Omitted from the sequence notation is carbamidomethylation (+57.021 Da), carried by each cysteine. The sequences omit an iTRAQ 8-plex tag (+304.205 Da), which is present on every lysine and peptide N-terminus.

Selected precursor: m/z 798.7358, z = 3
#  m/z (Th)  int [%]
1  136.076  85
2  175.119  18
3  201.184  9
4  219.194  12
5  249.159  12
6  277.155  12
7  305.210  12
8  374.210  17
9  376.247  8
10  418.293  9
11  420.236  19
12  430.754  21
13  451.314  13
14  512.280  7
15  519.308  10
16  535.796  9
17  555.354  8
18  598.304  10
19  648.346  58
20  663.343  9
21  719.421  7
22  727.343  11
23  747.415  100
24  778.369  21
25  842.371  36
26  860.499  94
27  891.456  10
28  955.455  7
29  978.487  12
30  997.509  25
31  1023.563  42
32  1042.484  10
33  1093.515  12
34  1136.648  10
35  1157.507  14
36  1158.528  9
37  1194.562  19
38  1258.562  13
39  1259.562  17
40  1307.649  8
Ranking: {"DVEVIYLTDSIDEYM[Oxidation]LR": "99%"}
Modifications: oxidation on M15; Formula: C99[13C]7H168N23[15N]O36S; Bonds covered: 14 of 16; Organism: Phaeodactylum tricornutum; Measured neutral mass: 2393.186 Da; Residues the ladder does not order: Y14-L16
Matched peaks: 136.076 (imm. Y) | 175.119 (y1) | 249.159 (int. IY-CO) | 277.155 (int. IY) | 305.210 (whole tag) | 420.236 (b1) | 519.308 (b2) | 598.304 (y4) | 648.346 (b3) | 663.343 (y5-CH4SO) | 719.421 (a4) | 727.343 (y5) | 747.415 (b4) | 778.369 (y6-CH4SO) | 842.371 (y6) | 860.499 (b5) | 891.456 (y7-CH4SO) | 955.455 (y7) | 978.487 (y8-CH4SO) | 1023.563 (b6) | 1042.484 (y8) | 1093.515 (y9-CH4SO) | 1136.648 (b7) | 1157.507 (y9) | 1194.562 (y10-CH4SO) | 1258.562 (y10) | 1259.562 (y10 13C) | 1307.649 (y11-CH4SO)

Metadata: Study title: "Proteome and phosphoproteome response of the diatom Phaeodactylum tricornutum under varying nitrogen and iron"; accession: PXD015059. Species: Phaeodactylum tricornutum. The protein sample was treated with trypsin for digestion. Spectra were acquired on LTQ Orbitrap Velos.